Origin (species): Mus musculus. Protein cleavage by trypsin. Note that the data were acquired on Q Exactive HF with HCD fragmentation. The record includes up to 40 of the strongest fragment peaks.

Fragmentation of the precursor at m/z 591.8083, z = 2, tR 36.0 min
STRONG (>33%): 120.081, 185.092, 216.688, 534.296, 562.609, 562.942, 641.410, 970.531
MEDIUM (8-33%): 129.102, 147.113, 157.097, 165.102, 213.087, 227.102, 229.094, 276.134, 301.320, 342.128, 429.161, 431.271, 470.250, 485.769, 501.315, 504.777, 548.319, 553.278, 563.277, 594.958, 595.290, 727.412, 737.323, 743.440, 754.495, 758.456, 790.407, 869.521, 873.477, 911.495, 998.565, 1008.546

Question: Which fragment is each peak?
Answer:
- 147.113: y1
- 431.271: y3
- 758.456: y6
- 873.477: y7
- 970.531: y8
- 485.769: y8²⁺
- 534.296: y9²⁺
- 213.087: b2
- 129.102: y1-H2O
- 185.092: a2

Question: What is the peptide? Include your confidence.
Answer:
* DPPDVLDRQK, near certain
Apparently also in the isolation window: FQEQECPPSPEPTRK (3+), giving b2 276.134, y4 501.315, y6 727.412, y8 911.495, y9 1008.546